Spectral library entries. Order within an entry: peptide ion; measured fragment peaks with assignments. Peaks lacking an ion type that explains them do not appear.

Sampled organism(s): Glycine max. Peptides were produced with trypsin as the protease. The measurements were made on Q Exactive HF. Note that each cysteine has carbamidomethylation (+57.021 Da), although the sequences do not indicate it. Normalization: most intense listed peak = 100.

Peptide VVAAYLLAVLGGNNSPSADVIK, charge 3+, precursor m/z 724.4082
171.112	16	int VA
171.149	82	a2
185.091	5	int SP
185.127	11	int LA
185.163	11	int VL-CO
199.143	62	b2
199.179	6	int LL-CO
213.159	11	int VL
227.175	6	int LL
229.093	10	int NN
235.107	10	int AY
242.149	13	int VAA
249.159	11	int YL-CO
260.196	14	y2
270.180	42	b3
277.154	12	int YL
284.196	15	int LAV
298.212	13	int LLA
306.143	32	int AAY
341.218	16	b4
348.190	19	int AYL
359.266	12	y3
371.155	29	int PSAD
397.280	6	int LLAV
405.214	12	int VAAY
419.227	28	int AAYL
461.277	11	int AYLL
470.221	24	int PSADV
474.291	16	y4
504.275	9	b5
545.330	11	y5
617.365	22	b6
632.362	19	y6
729.410	100	y7
801.478	22	b8
816.441	21	y8
930.486	17	y9
1084.528	5	y11-NH3
1101.561	12	y11
1158.570	50	y12
1271.657	19	y13
Confidence: 99%

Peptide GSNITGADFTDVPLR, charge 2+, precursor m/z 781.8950
120.081	11	immonium F
145.060	8	b2
175.119	27	y1
231.109	8	a3
241.094	14	b3-H2O
259.104	59	b3
344.193	32	a4
368.230	18	y3-NH3
372.188	15	b4
385.256	57	y3
456.213	10	b5-NH3
473.236	14	b5
484.324	79	y4
599.355	9	y5
700.397	16	y6
847.468	36	y7
962.498	25	y8
1033.538	15	y9
1090.552	77	y10
1191.601	100	y11
Confidence: 99%

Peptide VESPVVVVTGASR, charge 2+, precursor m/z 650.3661
102.055	30	immonium E
175.119	55	y1
201.123	59	a2
229.118	73	b2
266.149	25	int SPV-H2O
284.161	28	int SPV
296.197	35	int PVV
383.227	18	int SPVV
390.208	19	y4
395.263	14	int PVVV
491.256	46	y5
590.324	76	y6
689.395	100	y7
788.461	95	y8
887.531	23	y9
984.582	53	y10
1071.610	40	y11
Confidence: 99%

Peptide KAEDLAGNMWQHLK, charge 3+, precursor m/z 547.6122
129.102	100	y1-H2O
130.086	32	y1-NH3
147.113	43	y1
159.092	54	immonium W
183.112	14	b2-NH3
243.108	7	int AGN
260.197	17	y2
300.155	16	int DLA
316.114	19	int AED
397.256	37	y3
444.210	16	b4
452.208	14	int WQH
507.306	7	y4-H2O
508.290	16	y4-NH3
525.318	15	y4
557.293	22	b5
685.345	12	b7
711.393	33	y5
782.369	14	b8-NH3
799.398	7	b8
825.406	7	y6-NH3
842.439	12	y6
Confidence: 99%